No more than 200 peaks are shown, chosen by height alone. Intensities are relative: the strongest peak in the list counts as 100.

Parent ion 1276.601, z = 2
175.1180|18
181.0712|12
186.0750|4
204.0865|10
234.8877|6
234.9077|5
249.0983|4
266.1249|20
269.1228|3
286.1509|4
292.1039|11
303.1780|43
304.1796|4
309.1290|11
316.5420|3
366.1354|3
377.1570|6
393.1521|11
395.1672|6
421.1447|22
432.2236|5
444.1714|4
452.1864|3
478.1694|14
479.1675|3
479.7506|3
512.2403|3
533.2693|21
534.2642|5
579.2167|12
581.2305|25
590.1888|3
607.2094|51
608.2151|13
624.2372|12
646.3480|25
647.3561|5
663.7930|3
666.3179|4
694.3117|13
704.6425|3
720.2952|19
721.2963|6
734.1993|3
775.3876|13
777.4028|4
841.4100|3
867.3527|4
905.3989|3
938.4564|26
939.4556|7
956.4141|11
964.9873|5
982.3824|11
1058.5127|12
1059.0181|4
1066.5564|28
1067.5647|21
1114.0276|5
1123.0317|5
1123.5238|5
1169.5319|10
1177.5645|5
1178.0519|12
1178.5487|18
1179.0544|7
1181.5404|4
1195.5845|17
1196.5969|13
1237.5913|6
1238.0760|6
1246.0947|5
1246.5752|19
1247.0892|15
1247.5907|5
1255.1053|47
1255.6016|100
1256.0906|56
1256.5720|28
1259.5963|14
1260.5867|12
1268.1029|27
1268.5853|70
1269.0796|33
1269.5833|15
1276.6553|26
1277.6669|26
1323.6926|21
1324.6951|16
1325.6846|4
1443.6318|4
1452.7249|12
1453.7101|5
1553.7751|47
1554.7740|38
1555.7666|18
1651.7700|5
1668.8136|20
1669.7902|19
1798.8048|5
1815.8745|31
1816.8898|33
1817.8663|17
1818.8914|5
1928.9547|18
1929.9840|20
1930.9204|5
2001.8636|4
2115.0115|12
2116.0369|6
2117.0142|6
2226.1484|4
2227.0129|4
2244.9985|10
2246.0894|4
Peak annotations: 175.1180 y1, 303.1780 y2, 432.2236 y3, 533.2693 y4, 646.3480 y5, 775.3876 y6, 938.4564 y7, 1066.5564 y8, 1195.5845 y9, 1323.6926 y10, 1452.7249 y11, 1553.7751 y12, 777.4028 y12²⁺, 1668.8136 y13, 1815.8745 y14, 1928.9547 y15, 964.9873 y15²⁺, 2115.0115 y17, 181.0712 b1, 309.1290 b2, 624.2372 b5, 286.1509 y2-NH3, 1177.5645 y9-H2O, 1651.7700 y13-NH3, 2227.0129 y18-NH3, 1114.0276 y18-NH3²⁺, 1178.0519 y19-NH3²⁺, 292.1039 b2-NH3, 421.1447 b3-NH3, 478.1694 b4-NH3, 607.2094 b5-NH3, 720.2952 b6-NH3, 867.3527 b7-NH3, 982.3824 b8-NH3, 1268.1029 p-NH3²⁺, 444.1714 int. QEGE, 304.1796 y2 M+1, 608.2151 b5-NH3 M+1, 647.3561 y5 M+1, 721.2963 b6-NH3 M+1, 939.4556 y7 M+1, 1067.5647 y8 M+1, 1178.5487 y19-NH3²⁺ M+1, 1179.0544 y19-NH3²⁺ M+2, 1196.5969 y9 M+1, 1324.6951 y10 M+1, 1554.7740 y12 M+1, 1555.7666 y12 M+2, 1816.8898 y14 M+1
Matches:
1. (carb)-HQEGEIFDTEKEKYEITEQR | 0.99
Modified residues: carbamylation on the N-terminus | Monoisotopic mass: 2551.1827 Da | Share of listed intensity explained: 49% | Bonds covered: 18 of 19

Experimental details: The origin of the sample is Homo sapiens. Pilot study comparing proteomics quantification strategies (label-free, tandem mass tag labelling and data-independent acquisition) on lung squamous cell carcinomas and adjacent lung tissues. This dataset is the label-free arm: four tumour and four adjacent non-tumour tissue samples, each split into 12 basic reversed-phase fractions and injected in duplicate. Sample details: material: lung tissue; clinical group: lung squamous cell carcinoma tumor; method: label-free LC-MS/MS, Q Exactive, basic reversed-phase fractionation; fraction: bRPLC fraction 12. Protein cleavage by trypsin. Fragmentation was done with HCD.